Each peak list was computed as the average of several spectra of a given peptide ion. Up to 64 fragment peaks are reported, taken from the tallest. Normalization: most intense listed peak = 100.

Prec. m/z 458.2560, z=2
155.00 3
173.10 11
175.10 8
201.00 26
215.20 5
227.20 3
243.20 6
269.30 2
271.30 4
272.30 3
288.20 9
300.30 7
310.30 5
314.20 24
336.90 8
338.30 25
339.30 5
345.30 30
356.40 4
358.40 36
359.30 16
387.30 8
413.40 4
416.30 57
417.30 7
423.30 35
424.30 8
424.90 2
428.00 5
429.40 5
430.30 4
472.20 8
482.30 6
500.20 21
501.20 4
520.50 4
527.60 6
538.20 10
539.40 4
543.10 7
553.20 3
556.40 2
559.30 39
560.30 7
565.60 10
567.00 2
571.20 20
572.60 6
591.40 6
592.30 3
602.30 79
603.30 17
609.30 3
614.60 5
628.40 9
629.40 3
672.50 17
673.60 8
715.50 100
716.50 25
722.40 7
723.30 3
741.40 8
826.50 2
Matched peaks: 175.10: y1, 288.20: y2, 345.30: y3, 416.30: y4, 602.30: y5, 715.50: y6, 358.40: y6 2+, 201.00: b2, 314.20: b3, 500.20: b4, 571.20: b5, 628.40: b6, 741.40: b7, 826.50: y7-H2O, 482.30: b4-H2O, 553.20: b5-H2O, 173.10: a2, 417.30: y4 13C, 501.20: b4 13C, 603.30: y5 13C, 629.40: b6 13C, 716.50: y6 13C
Candidates, best first:
* AELWAGIR | 99%
Modified residues: none; Elemental formula: C42H66N12O11; Explained intensity: 61%; Bond coverage: 6 of 7; Source protein: Flagellar regulator flk (flk, P15286); Protein's organism: Escherichia coli

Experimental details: In terms of species, the sample is from Escherichia coli. Acquired with CID fragmentation. MS2 resolution: low (0.5 m/z tolerance).